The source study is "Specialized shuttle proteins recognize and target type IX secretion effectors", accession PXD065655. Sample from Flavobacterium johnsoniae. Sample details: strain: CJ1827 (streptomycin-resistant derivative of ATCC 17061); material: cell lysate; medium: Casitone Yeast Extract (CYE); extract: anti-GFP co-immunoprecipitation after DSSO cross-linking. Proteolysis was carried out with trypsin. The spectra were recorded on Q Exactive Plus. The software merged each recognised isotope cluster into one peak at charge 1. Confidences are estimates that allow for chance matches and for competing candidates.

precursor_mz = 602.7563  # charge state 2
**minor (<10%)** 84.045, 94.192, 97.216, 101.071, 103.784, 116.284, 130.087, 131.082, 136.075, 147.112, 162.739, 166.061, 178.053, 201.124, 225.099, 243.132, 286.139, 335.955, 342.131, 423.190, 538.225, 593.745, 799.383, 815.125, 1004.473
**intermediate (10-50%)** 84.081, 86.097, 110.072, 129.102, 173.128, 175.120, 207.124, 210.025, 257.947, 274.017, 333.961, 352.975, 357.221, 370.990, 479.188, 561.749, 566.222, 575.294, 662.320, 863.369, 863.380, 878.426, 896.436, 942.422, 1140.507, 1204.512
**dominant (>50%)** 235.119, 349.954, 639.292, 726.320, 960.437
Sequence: [+27.9949]-TDPHSPGM[+15.9949]YR
Estimated probability: 75%
Lower-ranked matches: T[+27.9949]DPHSPGM[+15.9949]YR [10%]; [+27.9949]-TDPHSP[+15.9949]GMYR [5%]
Observed mass: 1203.498 Da
Explained peaks (top candidate): {"H immonium": 110.07, "Y immonium": 136.08, "y1": 175.12, "b3": 342.13, "y7-18^2": 423.19, "b4": 479.19, "y9^2": 538.23, "b5": 566.22, "y5-64": 575.29, "prec-18^2": 593.75, "y5": 639.29, "y6": 726.32, "y7-64": 799.38, "y7": 863.38, "y8-64": 896.44, "y8-18": 942.42, "y8": 960.44, "prec": 1204.51}